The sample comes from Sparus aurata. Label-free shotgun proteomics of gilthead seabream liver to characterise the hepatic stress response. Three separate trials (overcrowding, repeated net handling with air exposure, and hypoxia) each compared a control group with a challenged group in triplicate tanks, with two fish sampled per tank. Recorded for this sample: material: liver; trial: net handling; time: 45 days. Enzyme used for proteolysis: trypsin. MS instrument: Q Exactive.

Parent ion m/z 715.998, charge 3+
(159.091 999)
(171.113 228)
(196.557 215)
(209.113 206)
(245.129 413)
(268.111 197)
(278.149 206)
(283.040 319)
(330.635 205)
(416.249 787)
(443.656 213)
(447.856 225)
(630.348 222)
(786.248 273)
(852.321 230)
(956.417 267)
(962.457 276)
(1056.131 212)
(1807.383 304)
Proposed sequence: MSSFGDFIAVSDVC(cam)DVPTAK (toss-up, 60%)
Precursor neutral mass: 2144.972 Da
Interpreted peaks:
y4: 416.249
y6: 630.348
b9: 956.417